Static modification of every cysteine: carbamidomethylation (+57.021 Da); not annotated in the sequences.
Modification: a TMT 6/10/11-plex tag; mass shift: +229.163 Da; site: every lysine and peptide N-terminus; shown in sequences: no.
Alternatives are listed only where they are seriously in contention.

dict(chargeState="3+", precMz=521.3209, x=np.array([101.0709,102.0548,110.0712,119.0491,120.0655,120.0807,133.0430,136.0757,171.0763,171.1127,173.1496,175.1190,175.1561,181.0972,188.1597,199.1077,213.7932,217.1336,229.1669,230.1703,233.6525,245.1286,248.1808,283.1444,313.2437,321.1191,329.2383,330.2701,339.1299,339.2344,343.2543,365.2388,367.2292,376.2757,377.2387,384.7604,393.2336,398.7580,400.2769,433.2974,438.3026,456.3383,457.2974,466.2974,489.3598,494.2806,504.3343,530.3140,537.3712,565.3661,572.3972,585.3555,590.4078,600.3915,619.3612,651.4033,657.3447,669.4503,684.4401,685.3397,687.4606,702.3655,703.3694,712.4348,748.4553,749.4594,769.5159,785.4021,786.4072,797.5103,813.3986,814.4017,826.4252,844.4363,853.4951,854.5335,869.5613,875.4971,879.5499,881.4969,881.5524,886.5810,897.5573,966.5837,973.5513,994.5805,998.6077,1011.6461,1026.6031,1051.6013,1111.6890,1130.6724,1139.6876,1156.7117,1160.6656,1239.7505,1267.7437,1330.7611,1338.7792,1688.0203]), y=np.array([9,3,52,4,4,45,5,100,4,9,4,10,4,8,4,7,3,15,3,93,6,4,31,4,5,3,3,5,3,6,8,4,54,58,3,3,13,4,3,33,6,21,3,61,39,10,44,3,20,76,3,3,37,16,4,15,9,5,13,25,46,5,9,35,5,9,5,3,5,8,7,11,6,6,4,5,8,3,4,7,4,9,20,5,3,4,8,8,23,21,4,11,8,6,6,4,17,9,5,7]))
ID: HVVFYPTLK
Confidence: almost certain, 99%
Runners-up: none close
Formula: C71[13C]8H122N14[15N]2O16
Monoisotopic mass: 1560.9434 Da
From protein: Chitinase domain-containing protein 1 (CHID1, Q9BWS9)
Species: Homo sapiens
Identified fragments: 376.28 -> y1, 489.36 -> y2, 590.41 -> y3, 687.46 -> y4, 367.23 -> b1, 466.30 -> b2, 233.65 -> b2++, 565.37 -> b3, 712.43 -> b4, 875.50 -> b5, 572.40 -> y3-H2O, 669.45 -> y4-H2O, 339.23 -> a1, 438.30 -> a2, 537.37 -> a3, 684.44 -> a4, 171.11 -> internal PT-CO, 181.10 -> internal PT-H2O, 199.11 -> internal PT, 110.07 -> immonium H, 120.08 -> immonium F, 136.08 -> immonium Y, 230.17 -> tag ion

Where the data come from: The biological material was derived from Homo sapiens. Sample details: material: esophageal biopsy; multiplexed: Barrett's esophagus, paired adjacent normal and non-Barrett's control biopsies. Proteins were cut into peptides with trypsin. Acquired on Q Exactive HF-X. Fragment m/z values are singly charged equivalents where a charge could be assigned, and as recorded otherwise.